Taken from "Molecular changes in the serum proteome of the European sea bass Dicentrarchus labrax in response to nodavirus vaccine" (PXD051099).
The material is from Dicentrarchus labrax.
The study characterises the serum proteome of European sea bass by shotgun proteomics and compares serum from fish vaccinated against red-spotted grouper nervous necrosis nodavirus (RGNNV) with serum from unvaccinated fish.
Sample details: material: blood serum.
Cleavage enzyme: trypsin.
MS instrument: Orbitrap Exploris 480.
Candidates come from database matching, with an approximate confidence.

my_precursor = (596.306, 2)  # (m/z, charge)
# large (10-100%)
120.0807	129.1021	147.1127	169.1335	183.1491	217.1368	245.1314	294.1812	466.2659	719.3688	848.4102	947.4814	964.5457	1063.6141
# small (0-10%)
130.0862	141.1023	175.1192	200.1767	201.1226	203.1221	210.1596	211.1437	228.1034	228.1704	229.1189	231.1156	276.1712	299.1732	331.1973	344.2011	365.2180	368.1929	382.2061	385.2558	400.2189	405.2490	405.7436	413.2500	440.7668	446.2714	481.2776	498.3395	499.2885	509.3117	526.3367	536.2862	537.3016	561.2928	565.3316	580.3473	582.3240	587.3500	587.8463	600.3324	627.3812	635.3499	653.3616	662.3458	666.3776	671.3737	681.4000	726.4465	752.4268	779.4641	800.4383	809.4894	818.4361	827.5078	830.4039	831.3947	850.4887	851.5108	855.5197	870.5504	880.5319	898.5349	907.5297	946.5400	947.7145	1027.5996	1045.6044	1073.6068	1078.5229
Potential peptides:
* LMVEGTDATVR, probability 99%
Share of listed intensity explained: 18%
Bond coverage: 8 of 10
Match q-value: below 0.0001
Peaks accounted for: 947.4814 (y9), 217.1368 (a2), 848.4102 (y8), 719.3688 (y7), 245.1314 (b2), 446.2714 (y4), 175.1192 (y1), 1078.5229 (y10), 830.4039 (y8-H2O), 662.3458 (y6), 561.2928 (y5), 344.2011 (b3)
Apparently also in the isolation window: KVGGALTVTAFK [z=2] - 147.1127 (y1), 228.1704 (b2), 294.1812 (y2), 365.2180 (y3), 413.2500 (b5), 466.2659 (y4), 526.3367 (b6), 565.3316 (y5), 627.3812 (b7), 666.3776 (y6), 726.4465 (b8), 779.4641 (y7), 898.5349 (b10), 907.5297 (y9), 964.5457 (y10), 1045.6044 (b11), 1063.6141 (y11)